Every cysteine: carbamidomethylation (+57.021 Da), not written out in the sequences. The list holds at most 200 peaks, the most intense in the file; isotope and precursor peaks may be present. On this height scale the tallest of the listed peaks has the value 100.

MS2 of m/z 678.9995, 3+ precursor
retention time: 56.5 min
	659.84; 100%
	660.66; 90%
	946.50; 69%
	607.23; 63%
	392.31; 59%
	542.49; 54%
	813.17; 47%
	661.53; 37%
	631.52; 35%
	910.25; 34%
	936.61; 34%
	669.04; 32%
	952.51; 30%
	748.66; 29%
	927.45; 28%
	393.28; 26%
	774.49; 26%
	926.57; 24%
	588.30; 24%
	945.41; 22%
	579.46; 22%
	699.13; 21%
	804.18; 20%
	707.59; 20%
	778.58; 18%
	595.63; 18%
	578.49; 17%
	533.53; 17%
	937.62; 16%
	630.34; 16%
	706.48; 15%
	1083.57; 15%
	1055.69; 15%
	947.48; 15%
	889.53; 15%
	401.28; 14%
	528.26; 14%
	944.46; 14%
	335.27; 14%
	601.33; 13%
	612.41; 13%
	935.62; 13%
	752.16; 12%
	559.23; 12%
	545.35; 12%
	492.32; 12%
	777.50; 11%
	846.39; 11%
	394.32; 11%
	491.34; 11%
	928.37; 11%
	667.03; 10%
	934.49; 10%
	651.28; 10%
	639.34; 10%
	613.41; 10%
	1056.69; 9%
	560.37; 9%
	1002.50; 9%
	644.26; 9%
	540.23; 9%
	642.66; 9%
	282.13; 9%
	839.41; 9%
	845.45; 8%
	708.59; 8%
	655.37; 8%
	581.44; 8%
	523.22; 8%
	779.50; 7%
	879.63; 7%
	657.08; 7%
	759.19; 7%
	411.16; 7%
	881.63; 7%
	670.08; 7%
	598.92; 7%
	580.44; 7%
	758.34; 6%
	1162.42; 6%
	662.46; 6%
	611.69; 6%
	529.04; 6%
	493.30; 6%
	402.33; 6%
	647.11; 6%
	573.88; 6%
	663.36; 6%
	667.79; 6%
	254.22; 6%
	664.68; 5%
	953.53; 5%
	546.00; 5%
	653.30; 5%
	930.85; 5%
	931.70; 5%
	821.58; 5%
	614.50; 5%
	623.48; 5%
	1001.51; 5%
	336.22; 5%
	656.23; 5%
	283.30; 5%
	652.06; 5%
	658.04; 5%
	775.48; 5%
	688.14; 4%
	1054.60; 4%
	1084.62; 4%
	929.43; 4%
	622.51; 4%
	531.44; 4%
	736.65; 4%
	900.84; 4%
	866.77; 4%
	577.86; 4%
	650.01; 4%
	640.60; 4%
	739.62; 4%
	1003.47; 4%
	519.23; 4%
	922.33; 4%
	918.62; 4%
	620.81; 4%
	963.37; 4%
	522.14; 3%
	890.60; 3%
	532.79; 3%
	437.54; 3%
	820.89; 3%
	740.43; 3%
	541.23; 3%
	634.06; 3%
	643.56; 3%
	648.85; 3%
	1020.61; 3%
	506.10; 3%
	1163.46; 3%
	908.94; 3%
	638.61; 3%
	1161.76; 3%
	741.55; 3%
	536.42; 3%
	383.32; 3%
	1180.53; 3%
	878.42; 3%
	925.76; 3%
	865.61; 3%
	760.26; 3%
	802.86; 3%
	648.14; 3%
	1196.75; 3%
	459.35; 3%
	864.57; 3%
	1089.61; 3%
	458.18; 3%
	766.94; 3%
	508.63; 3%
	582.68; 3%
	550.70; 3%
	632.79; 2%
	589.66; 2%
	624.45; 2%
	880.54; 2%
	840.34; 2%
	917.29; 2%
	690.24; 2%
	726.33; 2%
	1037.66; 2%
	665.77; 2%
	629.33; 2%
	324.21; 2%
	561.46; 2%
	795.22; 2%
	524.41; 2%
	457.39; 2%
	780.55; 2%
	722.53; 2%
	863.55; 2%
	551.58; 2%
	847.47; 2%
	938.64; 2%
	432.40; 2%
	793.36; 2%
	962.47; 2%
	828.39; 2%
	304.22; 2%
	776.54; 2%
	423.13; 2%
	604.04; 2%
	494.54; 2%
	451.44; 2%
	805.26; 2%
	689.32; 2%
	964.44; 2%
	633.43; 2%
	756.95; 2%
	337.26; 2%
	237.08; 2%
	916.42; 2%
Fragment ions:
  411.16 b(4)
  533.53 y(4) or y(9)-18^2
  540.23 b(5)
  541.23 b(5) isotope
  542.49 y(9)^2
  545.35 b(10)^2
  588.30 y(15)^3
  607.23 y(16)^3
  631.52 b(12)^2
  639.34 b(6)
  699.13 y(12)^2
  726.33 b(7)
  748.66 y(13)^2
  752.16 b(14)^2
  774.49 y(6)
  775.48 y(6) isotope
  813.17 y(14)^2
  839.41 b(8)
  840.34 b(8) isotope
  889.53 y(7)
  890.60 y(7) isotope
  910.25 y(16)^2
  946.50 y(8)
  947.48 y(8) isotope
  952.51 b(9)
  953.53 b(9) isotope
  1083.57 y(9)
  1084.62 y(9) isotope
  1089.61 b(10)
  1196.75 y(10)
Best hit: SEGHEVSILHGDLQTQER
Probability: 99%
Mods: none
Formula: C84H135N27O32
Precursor error: +0.0 ppm
Intensity explained: 30%
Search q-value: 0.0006
Protein: ATP-dependent RNA helicase DBP5 (DBP5, P20449)
Location: 352-369
Organism: Saccharomyces cerevisiae
Neutral mass: 2033.977 Da
Order not fixed by the main ion series: S1-E2, L13-Q14, T15-R18

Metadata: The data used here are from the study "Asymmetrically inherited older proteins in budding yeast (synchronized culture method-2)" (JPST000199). The biological material was derived from Saccharomyces cerevisiae. Conditions of this sample: run type: fraction series; material: mother cells; time: one synchronized cell cycle from virgin G1 cells; fraction: 5. Cleaved with trypsin. Measured on LTQ Orbitrap. The fragment scans are low resolution (about ±0.5 m/z).